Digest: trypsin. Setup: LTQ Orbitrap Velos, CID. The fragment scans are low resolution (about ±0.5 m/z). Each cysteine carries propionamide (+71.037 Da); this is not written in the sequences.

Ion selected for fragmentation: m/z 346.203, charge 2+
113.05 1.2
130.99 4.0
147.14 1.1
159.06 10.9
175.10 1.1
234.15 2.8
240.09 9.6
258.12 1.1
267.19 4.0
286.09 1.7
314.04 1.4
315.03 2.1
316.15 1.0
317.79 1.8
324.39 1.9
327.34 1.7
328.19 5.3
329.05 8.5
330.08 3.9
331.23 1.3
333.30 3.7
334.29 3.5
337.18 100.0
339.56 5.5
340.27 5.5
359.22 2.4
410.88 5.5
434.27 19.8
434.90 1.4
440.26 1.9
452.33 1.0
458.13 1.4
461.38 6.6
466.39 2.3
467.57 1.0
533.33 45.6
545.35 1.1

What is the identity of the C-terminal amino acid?
K = lysine.

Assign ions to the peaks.
234.15: y2 | 333.30: y3 | 434.27: y4 | 533.33: y5 | 267.19: y5^2+ | 159.06: b2 | 359.22: b4 | 240.09: b3-H2O | 337.18: precursor-H2O^2+

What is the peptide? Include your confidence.
GTVTVSK 0.99

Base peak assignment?
m/z 337.18 is precursor-H2O^2+: the whole peptide after loss of water.

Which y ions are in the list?
y2, y3, y4 and y5.